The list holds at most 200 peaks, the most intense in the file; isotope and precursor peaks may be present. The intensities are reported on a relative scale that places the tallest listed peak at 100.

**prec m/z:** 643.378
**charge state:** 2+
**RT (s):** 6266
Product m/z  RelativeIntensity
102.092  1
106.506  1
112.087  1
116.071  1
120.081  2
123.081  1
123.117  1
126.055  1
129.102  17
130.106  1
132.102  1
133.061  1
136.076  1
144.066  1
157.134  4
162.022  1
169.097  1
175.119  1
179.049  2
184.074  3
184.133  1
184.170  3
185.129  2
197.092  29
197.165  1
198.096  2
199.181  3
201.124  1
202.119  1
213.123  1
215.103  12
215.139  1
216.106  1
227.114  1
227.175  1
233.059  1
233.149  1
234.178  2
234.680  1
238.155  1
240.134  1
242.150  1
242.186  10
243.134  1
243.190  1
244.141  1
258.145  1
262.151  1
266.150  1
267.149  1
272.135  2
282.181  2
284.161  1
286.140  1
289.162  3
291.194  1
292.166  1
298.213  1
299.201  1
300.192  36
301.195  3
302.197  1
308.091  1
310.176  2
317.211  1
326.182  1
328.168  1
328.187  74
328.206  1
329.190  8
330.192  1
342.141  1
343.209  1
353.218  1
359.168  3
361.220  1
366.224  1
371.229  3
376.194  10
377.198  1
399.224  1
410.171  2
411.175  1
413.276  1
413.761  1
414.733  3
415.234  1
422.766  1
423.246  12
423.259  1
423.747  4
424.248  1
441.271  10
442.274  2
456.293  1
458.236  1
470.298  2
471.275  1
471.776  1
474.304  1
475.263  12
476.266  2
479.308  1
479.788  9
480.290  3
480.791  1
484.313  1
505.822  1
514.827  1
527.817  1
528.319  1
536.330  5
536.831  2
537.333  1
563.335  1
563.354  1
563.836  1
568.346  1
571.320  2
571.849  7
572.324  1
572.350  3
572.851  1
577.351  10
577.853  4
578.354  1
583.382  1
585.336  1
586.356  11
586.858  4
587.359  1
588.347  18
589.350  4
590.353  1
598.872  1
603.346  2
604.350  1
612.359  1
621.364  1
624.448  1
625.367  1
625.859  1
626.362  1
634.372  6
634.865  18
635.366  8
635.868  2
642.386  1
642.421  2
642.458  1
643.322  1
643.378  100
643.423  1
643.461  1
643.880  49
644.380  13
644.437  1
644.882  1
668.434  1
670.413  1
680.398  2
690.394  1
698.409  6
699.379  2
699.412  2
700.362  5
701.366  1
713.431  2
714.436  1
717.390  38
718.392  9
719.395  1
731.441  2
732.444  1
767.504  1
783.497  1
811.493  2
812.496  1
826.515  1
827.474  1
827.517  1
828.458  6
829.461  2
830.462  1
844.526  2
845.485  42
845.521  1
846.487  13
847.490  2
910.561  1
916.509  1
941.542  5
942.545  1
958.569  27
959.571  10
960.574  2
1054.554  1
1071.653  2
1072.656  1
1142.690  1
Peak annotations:
133.061	y1 +N
289.162	y2 +R
376.194	y3 +S
475.263	y4 +V
588.347	y5 +I
717.390	y6 +E
845.485	y7 +K
423.246	y7++
958.569	y8 +I
479.788	y8++
1071.653	y9 +I
536.330	y9++
1142.690	y10 +A
571.849	y10++
144.066	b1 +[+42.0106]-T
215.103	b2 +A
328.187	b3 +I
441.271	b4 +I
698.409	b6 +KE
811.493	b7 +I
910.561	b8 +V
577.351	b10++ +SR
272.135	y2-NH3
359.168	y3-NH3
458.236	y4-NH3
571.320	y5-NH3
699.379	y6-H2O
700.362	y6-NH3
827.474	y7-H2O
828.458	y7-NH3
414.733	y7-NH3++
941.542	y8-NH3
471.275	y8-NH3++
527.817	y9-NH3++
563.335	y10-NH3++
197.092	b2-H2O
310.176	b3-H2O
423.259	b4-H2O
680.398	b6-H2O
568.346	b10-H2O++
116.071	a1
300.192	a3
413.276	a4
670.413	a6
783.497	a7
634.372	parent-H2O++
634.865	parent-NH3++
643.378	parent++
157.134	AI-CO internal
185.129	AI internal
199.181	II-CO internal
215.139	EI-CO internal
227.175	II internal
240.134	KE-H2O internal
242.186	IK internal
243.134	EI internal
244.141	SR internal
258.145	KE internal
298.213	AII internal
343.209	VSR internal
353.218	IKE-H2O internal
371.229	IKE internal
456.293	IVSR internal
470.298	KEIV internal
484.313	IIKE internal
112.087	immonium R-NH3
198.096	b2-H2O isotope
216.106	b2 isotope
243.190	IK internal isotope
301.195	a3 isotope
302.197	a3 2nd isotope
329.190	b3 isotope
330.192	b3 2nd isotope
377.198	y3 isotope
415.234	y7-NH3++ isotope
423.747	y7++ isotope
424.248	y7++ 2nd isotope
442.274	b4 isotope
471.776	y8-NH3++ isotope
476.266	y4 isotope
480.290	y8++ isotope
480.791	y8++ 2nd isotope
528.319	y9-NH3++ isotope
536.831	y9++ isotope
537.333	y9++ 2nd isotope
563.836	y10-NH3++ isotope
572.324	y5-NH3 isotope
572.350	y10++ isotope
572.851	y10++ 2nd isotope
577.853	b10++ isotope
578.354	b10++ 2nd isotope
589.350	y5 isotope
590.353	y5 2nd isotope
635.366	parent-NH3++ isotope
635.868	parent-NH3++ 2nd isotope
643.880	parent++ isotope
644.380	parent++ 2nd isotope
644.882	parent++ 3rd isotope
699.412	b6 isotope
701.366	y6-NH3 isotope
718.392	y6 isotope
719.395	y6 2nd isotope
812.496	b7 isotope
829.461	y7-NH3 isotope
830.462	y7-NH3 2nd isotope
846.487	y7 isotope
847.490	y7 2nd isotope
942.545	y8-NH3 isotope
959.571	y8 isotope
960.574	y8 2nd isotope
1072.656	y9 isotope
Proposed peptides: {"[+42.0106]-TAIIKEIVSRN": 0.99}
Modified residues: acetylation on the N-terminus
Elemental formula: C56H100N16O18
Calculated mass: 1284.7402 Da
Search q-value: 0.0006
Protein: Phosphatidylinositol 3,4,5-trisphosphate 3-phosphatase and dual-specificity protein phosphatase PTEN (Pten, O08586)
Taxon: Mus musculus
Precursor neutral mass: 1284.741 Da

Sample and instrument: Origin (species): Mus musculus. Measurement was carried out with no protease digestion. The spectra were recorded with HCD fragmentation.